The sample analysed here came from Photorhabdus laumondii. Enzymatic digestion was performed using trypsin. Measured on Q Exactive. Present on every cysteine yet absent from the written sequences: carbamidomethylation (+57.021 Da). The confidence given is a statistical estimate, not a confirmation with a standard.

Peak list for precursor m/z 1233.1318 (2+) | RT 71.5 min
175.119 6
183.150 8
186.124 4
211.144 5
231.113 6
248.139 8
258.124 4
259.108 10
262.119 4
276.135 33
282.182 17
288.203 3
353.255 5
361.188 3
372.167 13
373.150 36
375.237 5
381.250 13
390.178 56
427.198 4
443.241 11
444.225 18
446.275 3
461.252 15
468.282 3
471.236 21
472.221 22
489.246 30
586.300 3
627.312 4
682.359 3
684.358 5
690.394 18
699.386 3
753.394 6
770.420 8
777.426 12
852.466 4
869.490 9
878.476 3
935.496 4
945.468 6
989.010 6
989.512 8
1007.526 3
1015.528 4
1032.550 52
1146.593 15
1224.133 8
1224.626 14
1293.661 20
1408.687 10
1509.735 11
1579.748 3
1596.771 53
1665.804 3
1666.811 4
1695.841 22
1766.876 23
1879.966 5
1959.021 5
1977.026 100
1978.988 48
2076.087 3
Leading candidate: QFNVPIAVSTDFNPGTSPFASLR
Match confidence: confident, 99%
Mods: none | Formula: C112H169N29O34 | Calculated monoisotopic mass: 2464.2387 Da | Intensity explained: 85% | Backbone bonds with an ion: 20 of 22 | Neutral mass: 2464.249 Da | Residues whose order the peaks leave open: Q1-F2, P18-F19
Explained peaks: y19 at 1977.026, b3 at 390.178, y15 at 1596.771, y10 at 1032.550, b3-NH3 at 373.150, b2 at 276.135, b4 at 489.246, y17 at 1766.876, y16 at 1695.841, b4-NH3 at 472.221, b4-H2O at 471.236, y12 at 1293.661, y6 at 690.394, int PIA at 282.182, a4 at 461.252, y11 at 1146.593, prec-NH3++ at 1224.626, int VPIA at 381.250, b3-H2O at 372.167, y7 at 777.426, y14 at 1509.735, y13 at 1408.687, b2-NH3 at 259.108, b8 at 869.490, y19++ isotope at 989.512, int PI-CO at 183.150, prec-H2O++ at 1224.133, b7 at 770.420, a2 at 248.139, y1 at 175.119, b7-NH3 at 753.394, y19++ at 989.010, int PI at 211.144, y18 at 1879.966, y3 at 375.237, y10-NH3 at 1015.528, y9 at 935.496, int FN at 262.119, b2-H2O at 258.124, b8-NH3 at 852.466, y4 at 446.275, b6-NH3 at 682.359, y20 at 2076.087, y15-NH3 at 1579.748, int FNV at 361.188, y8 at 878.476, int PIAVS at 468.282, b6 at 699.386, b5 at 586.300, y2 at 288.203